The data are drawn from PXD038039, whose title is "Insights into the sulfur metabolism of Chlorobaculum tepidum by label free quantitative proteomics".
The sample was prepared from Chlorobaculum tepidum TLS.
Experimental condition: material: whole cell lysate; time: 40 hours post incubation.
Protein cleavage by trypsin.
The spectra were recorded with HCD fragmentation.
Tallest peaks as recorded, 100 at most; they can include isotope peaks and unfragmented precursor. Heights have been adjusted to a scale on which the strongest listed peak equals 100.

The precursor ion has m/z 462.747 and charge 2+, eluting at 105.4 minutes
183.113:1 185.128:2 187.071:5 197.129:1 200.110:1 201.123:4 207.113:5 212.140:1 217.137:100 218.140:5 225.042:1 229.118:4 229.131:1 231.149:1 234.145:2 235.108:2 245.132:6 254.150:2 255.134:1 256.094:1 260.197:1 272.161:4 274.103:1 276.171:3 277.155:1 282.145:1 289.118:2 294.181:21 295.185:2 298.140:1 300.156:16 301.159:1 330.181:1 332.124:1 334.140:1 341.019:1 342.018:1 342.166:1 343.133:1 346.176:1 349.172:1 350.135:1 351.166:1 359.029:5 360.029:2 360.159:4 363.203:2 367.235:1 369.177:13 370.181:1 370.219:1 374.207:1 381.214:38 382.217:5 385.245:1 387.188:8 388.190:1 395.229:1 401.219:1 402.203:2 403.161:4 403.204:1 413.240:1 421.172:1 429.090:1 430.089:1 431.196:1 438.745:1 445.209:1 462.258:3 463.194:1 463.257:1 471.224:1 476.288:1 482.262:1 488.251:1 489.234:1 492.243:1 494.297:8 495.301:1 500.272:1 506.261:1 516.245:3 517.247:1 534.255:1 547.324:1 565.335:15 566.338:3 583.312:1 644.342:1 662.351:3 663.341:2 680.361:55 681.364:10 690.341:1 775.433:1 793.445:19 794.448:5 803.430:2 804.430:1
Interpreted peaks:
  294.181 y2
  381.214 y3
  494.297 y4
  565.335 y5
  680.361 y6
  793.445 y7
  245.132 b2
  360.159 b3
  431.196 b4
  276.171 y2-H2O
  277.155 y2-NH3
  363.203 y3-H2O
  476.288 y4-H2O
  547.324 y5-H2O
  662.351 y6-H2O
  663.341 y6-NH3
  775.433 y7-H2O
  217.137 a2
  403.204 a4
  183.113 IS-H2O internal
  185.128 AI internal
  187.071 DA internal
  201.123 IS internal
  207.113 SF-CO internal
  229.118 ID internal
  235.108 SF internal
  254.150 AIS-H2O internal
  272.161 AIS internal
  300.156 IDA internal
  387.188 DAIS internal
  413.240 IDAI internal
  218.140 a2 isotope
  295.185 y2 isotope
  301.159 IDA internal isotope
  382.217 y3 isotope
  388.190 DAIS internal isotope
  495.301 y4 isotope
  566.338 y5 isotope
  681.364 y6 isotope
  794.448 y7 isotope
Sequence: MIDAISFK
Estimated confidence: 99%
Modifications: none
Molecular formula: C42H69N9O12S
Monoisotopic mass: 923.4786 Da
Share of listed intensity explained: 84%
Bonds covered: 6 of 7
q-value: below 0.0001
Protein match: Methylthioribose-1-phosphate isomerase (mtnA, Q8KBH1)
Taxon: Chlorobaculum tepidum